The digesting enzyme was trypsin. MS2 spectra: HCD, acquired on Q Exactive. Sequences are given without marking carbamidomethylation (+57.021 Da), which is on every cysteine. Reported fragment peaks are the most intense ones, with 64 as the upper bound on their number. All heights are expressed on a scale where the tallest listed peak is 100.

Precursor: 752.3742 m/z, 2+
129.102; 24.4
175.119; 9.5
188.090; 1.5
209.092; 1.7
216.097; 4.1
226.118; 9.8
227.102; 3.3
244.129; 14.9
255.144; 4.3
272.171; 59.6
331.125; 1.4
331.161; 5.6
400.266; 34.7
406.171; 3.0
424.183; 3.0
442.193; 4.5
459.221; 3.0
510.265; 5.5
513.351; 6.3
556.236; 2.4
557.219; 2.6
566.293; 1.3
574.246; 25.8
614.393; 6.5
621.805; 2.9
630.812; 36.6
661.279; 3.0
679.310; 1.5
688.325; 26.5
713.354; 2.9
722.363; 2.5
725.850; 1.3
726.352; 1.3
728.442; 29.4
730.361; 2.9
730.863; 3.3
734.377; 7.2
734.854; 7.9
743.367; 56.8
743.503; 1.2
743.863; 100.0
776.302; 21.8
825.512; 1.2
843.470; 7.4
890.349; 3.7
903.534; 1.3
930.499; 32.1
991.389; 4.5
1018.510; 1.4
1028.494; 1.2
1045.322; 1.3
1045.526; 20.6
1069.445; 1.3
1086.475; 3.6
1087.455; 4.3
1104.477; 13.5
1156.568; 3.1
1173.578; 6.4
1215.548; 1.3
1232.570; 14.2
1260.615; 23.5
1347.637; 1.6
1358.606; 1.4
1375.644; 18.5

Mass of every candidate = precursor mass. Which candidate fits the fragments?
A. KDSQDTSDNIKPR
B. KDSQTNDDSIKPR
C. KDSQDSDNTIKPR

C, namely KDSQDSDNTIKPR.

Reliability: secure, 99%
Annotated peaks: 743.863 [precursor-NH3²⁺], 272.171 [y2], 743.367 [precursor-H2O²⁺], 630.812 [y11²⁺], 400.266 [y3], 930.499 [y8], 728.442 [y6], 688.325 [y12²⁺], 574.246 [b5], 1260.615 [y11], 776.302 [b7], 1045.526 [y9], 1375.644 [y12], 244.129 [b2], 1232.570 [b11], 1104.477 [b10], 226.118 [b2-H2O], 175.119 [y1], 843.470 [y7], 614.393 [y5], 1173.578 [y10], 513.351 [y4], 331.161 [b3], 991.389 [b9], 442.193 [b4-NH3], 1087.455 [b10-NH3], 255.144 [y2-NH3], 216.097 [int SQ], 890.349 [b8], 1086.475 [b10-H2O], 227.102 [b2-NH3], 1156.568 [y10-NH3], 459.221 [b4], 661.279 [b6], 621.805 [y11-H2O²⁺], 557.219 [b5-NH3], 556.236 [b5-H2O], 331.125 [int DSQ], 1358.606 [y12-NH3], 1215.548 [b11-NH3], 1028.494 [y9-NH3]